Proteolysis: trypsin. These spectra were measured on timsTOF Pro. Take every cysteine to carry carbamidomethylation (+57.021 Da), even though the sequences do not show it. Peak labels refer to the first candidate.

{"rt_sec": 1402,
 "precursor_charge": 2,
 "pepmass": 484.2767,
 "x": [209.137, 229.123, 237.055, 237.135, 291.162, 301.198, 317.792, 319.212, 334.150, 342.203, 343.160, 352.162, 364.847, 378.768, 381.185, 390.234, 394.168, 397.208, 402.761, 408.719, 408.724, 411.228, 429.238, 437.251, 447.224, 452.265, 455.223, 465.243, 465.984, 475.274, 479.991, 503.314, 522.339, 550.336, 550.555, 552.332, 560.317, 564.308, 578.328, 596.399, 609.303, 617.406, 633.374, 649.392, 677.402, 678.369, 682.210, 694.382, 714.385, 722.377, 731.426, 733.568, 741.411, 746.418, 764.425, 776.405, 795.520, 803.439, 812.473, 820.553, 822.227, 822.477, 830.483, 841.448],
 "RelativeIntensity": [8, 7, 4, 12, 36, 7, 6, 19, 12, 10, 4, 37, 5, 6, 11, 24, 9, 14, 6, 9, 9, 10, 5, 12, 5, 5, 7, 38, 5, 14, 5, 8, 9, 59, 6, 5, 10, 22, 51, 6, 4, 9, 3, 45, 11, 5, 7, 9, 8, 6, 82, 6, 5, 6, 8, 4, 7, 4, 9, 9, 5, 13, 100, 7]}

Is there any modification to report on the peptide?
No.

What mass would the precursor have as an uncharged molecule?
(m/z − 1.00728) × 2 = 966.539 Da.

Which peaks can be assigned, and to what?
209.137 (a(2)), 237.135 (b(2)), 291.162 (y(3)), 334.150 (b(3)-H2O), 342.203 (internal-DLL), 352.162 (b(3)), 390.234 (y(4)), 411.228 (b(8)²⁺), 437.251 (a(4)), 465.243 (b(4)), 475.274 (precursor-H2O²⁺), 503.314 (y(5)), 550.336 (a(5)), 560.317 (b(5)-H2O), 578.328 (b(5)), 677.402 (b(6)), 731.426 (y(7)), 746.418 (b(7)-H2O), 764.425 (b(7)), 803.439 (b(8)-H2O), 812.473 (y(8)-H2O), 830.483 (y(8))

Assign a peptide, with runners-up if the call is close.
HVDLLVSGK
ID confidence: 0.99

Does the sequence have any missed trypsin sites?
Count: 0.

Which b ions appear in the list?
b2, b3, b4, b5, b6, b7 and b8.